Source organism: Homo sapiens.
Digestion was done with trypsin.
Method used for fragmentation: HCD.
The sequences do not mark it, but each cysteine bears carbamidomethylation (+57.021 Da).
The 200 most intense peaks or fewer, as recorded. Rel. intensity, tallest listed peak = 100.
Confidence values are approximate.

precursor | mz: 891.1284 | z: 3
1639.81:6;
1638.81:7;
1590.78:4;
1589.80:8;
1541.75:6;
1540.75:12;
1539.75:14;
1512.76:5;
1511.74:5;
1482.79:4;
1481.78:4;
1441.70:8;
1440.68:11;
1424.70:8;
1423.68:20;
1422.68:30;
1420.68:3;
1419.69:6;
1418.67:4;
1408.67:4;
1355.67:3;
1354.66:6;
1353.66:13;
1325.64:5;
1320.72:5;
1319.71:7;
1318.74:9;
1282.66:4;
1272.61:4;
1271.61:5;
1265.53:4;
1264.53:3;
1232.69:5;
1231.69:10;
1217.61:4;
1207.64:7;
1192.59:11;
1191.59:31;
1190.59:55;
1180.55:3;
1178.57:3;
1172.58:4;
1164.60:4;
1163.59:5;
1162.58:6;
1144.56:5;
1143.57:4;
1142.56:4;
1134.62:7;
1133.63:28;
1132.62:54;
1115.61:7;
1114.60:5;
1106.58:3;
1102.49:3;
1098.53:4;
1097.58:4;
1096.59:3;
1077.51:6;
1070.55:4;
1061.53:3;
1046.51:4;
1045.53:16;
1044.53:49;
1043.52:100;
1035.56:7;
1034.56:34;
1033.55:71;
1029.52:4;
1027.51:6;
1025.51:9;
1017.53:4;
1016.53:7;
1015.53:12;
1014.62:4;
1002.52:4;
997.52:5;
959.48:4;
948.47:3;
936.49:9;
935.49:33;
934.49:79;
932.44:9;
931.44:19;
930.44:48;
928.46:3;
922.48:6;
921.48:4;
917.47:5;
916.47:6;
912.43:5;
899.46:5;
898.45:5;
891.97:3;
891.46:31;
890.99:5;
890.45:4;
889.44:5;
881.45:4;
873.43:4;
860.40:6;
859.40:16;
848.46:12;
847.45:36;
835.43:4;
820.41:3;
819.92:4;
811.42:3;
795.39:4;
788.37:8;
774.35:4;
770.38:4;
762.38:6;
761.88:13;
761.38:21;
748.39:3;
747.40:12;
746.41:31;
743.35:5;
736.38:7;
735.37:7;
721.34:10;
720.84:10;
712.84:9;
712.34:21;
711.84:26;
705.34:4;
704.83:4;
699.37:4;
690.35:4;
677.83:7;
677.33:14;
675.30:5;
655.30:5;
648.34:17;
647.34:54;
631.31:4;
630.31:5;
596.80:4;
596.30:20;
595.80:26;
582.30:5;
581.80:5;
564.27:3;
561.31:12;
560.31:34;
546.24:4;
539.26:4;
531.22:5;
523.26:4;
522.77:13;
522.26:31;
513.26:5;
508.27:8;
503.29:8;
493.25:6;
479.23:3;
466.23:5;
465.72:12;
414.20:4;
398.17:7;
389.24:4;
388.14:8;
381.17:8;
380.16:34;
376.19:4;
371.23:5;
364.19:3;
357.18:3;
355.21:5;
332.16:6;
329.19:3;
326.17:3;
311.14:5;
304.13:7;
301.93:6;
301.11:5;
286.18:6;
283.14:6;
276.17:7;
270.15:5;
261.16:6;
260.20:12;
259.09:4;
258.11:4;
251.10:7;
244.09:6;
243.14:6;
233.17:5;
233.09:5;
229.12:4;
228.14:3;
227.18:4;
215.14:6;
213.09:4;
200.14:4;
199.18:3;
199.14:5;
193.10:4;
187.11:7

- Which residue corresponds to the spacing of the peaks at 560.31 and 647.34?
  Observed 87.03, residue mass 87.03, matched to serine (S).

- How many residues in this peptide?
  Its length is 24 residues.

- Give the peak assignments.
  187.11 -> int SV; 199.14 -> int VV; 215.14 -> int EL-CO; 233.09 -> int YS-H2O; 233.17 -> int LF-CO; 243.14 -> int EL; 244.09 -> int NE; 251.10 -> int YS; 259.09 -> b_2; 260.20 -> y_2; 261.16 -> int LF; 283.14 -> int FY-CO; 286.18 -> int SVV; 301.11 -> int GNE; 311.14 -> int FY; 357.18 -> int NEL; 371.23 -> y_3-H2O; 380.16 -> int FYS-H2O; 381.17 -> int FYS-H2O 13C; 388.14 -> int SGNE; 389.24 -> y_3; 398.17 -> int FYS; 414.20 -> int GNEL; 465.72 -> b_8^2; 503.29 -> y_4; 508.27 -> y_10-H2O^2; 513.26 -> b_9-H2O^2; 522.26 -> b_9^2; 522.77 -> b_9^2 13C; 523.26 -> b_9^2 13C2; 560.31 -> y_5; 561.31 -> y_5 13C; 595.80 -> b_10^2; 596.30 -> b_10^2 13C; 596.80 -> b_10^2 13C2; 630.31 -> y_6-NH3; 631.31 -> y_6-NH3 13C; 647.34 -> y_6; 648.34 -> y_6 13C; 677.33 -> b_11^2; 677.83 -> b_11^2 13C; 711.84 -> b_12-H2O^2; 712.34 -> b_12-H2O^2 13C; 712.84 -> b_12-H2O^2 13C2; 720.84 -> b_12^2; 721.34 -> b_12^2 13C; 746.41 -> y_7; 761.38 -> b_13-H2O^2; 761.88 -> b_13-H2O^2 13C; 762.38 -> b_13-H2O^2 13C2; 770.38 -> b_13^2; 819.92 -> b_14^2; 847.45 -> y_8; 848.46 -> y_8 13C; 859.40 -> b_7; 860.40 -> b_7 13C; 912.43 -> b_8-H2O; 916.47 -> y_9-H2O; 917.47 -> y_9-H2O 13C; 930.44 -> b_8; 931.44 -> b_8 13C; 932.44 -> b_8 13C2; 934.49 -> y_9; 935.49 -> y_9 13C; 936.49 -> y_9 13C2; 1015.53 -> y_10-H2O; 1025.51 -> b_9-H2O; 1033.55 -> y_10; 1034.56 -> y_10 13C; 1035.56 -> y_10 13C2; 1043.52 -> b_9; 1044.53 -> b_9 13C; 1045.53 -> b_9 13C2; 1114.60 -> y_11-H2O; 1115.61 -> y_11-NH3; 1132.62 -> y_11; 1133.63 -> y_11 13C; 1172.58 -> b_10-H2O; 1190.59 -> b_10; 1191.59 -> b_10 13C; 1192.59 -> b_10 13C2; 1231.69 -> y_12; 1232.69 -> y_12 13C; 1353.66 -> b_11; 1354.66 -> b_11 13C; 1355.67 -> b_11 13C2; 1422.68 -> b_12-H2O; 1423.68 -> b_12-H2O 13C; 1440.68 -> b_12; 1441.70 -> b_12 13C; 1481.78 -> y_14; 1482.79 -> y_14 13C; 1539.75 -> b_13; 1540.75 -> b_13 13C; 1541.75 -> b_13 13C2; 1638.81 -> b_14; 1639.81 -> b_14 13C

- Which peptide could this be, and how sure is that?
  EEMRELAALFYSVVVSTVSGNELK
Reliability: firm, 99%

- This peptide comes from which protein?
  Proteasome adapter and scaffold protein ECM29 (ECPAS, Q5VYK3), residues 707 to 730.

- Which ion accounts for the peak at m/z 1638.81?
  m/z 1638.81 is labelled b_14, which refers to the first 14 residues (EEMRELAALFYSVV), charge 1+.

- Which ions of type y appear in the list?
  y2, y3, y4, y5, y6, y7, y8, y9, y10, y11, y12 and y14.